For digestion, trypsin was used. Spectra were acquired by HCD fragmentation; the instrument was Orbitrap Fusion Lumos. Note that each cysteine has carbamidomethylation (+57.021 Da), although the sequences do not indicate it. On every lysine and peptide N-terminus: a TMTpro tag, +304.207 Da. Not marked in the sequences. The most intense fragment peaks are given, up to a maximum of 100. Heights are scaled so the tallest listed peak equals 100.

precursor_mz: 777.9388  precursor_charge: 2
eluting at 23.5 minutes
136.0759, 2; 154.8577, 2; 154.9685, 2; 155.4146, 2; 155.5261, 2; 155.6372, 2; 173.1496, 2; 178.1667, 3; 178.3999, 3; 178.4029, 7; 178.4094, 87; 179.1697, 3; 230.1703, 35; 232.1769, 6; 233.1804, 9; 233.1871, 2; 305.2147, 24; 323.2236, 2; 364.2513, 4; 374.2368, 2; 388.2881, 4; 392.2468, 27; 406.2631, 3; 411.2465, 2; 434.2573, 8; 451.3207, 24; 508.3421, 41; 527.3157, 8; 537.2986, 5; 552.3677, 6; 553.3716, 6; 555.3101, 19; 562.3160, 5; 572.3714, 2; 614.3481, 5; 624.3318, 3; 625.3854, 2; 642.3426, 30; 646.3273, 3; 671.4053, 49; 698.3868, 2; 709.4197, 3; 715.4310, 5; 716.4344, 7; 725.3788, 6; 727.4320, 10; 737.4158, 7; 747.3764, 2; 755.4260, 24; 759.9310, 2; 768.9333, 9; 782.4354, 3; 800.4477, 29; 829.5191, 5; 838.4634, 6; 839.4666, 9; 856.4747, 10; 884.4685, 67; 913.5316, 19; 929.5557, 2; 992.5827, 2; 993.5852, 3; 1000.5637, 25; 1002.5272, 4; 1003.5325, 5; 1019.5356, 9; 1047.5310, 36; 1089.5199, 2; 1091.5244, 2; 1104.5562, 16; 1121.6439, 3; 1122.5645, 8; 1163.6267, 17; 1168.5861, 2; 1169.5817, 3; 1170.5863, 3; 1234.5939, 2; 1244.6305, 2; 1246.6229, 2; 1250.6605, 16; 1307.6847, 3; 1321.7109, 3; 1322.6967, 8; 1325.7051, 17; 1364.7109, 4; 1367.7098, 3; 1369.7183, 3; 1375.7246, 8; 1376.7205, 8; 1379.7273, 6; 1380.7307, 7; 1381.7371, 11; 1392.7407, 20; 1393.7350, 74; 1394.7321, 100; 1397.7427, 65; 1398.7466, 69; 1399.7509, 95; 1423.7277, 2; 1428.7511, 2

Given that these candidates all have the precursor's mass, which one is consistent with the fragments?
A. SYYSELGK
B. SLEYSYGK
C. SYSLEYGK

Answer: C

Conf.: confident
Ion assignments: immonium Y (136.0759); intact tag (305.2147); a1 (364.2513); b1 (392.2468); y1 (451.3207); y2 (508.3421); a2 (527.3157); b2-H2O (537.2986); b2 (555.3101); a3 (614.3481); b3-H2O (624.3318); b3 (642.3426); y3 (671.4053); a4 (727.4320); b4-H2O (737.4158); b4 (755.4260); p-H2O^2+ (768.9333); y4-H2O (782.4354); y4 (800.4477); a5 (856.4747); b5 (884.4685); y5 (913.5316); y6 (1000.5637); a6 (1019.5356); b6 (1047.5310); b7 (1104.5562); y7 (1163.6267)